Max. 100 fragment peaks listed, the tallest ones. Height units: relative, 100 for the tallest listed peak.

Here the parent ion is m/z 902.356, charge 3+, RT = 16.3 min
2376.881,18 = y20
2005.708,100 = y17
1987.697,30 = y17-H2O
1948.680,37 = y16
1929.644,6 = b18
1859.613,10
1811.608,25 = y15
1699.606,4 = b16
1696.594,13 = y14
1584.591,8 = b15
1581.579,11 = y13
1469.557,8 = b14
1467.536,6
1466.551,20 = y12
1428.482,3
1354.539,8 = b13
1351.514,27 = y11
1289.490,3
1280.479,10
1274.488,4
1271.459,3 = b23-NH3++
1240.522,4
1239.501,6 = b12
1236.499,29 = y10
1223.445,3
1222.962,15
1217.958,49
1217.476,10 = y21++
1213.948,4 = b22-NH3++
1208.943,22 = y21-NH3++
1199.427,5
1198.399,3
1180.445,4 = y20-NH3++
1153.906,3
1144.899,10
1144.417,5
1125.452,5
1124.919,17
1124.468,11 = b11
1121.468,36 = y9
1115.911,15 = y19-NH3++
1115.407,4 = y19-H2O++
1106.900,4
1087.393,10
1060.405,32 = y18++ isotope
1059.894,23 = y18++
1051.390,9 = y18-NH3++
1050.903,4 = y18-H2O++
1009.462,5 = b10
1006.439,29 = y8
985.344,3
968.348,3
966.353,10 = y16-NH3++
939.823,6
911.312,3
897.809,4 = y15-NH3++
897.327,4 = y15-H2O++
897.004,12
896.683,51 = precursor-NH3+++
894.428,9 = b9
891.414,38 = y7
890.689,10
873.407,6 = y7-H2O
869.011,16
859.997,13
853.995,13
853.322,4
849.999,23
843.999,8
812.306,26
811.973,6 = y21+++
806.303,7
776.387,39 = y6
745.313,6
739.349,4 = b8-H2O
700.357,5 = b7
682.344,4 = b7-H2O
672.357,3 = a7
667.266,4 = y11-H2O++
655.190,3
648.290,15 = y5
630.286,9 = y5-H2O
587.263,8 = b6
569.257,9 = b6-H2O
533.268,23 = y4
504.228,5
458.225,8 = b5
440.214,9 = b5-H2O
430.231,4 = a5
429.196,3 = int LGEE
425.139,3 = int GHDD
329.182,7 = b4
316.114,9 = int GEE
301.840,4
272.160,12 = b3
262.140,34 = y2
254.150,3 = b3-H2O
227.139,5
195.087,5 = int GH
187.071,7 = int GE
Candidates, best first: {"TGLGEELGHDDDDDDDDDKDRDDK": "99%"}
Elemental formula: C104H157N31O54 | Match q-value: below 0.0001 | Organism: Sordaria macrospora

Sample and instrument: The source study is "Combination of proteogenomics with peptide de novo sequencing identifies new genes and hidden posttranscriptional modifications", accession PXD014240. The sample was prepared from Sordaria macrospora. Recorded for this sample: strain: R19027 (wild type); genotype: wild type; genome: PRJNA391581; material: mycelium; time: 7 days; medium: BMM liquid medium; method: trypsin digestion, pH 8. Digest: trypsin.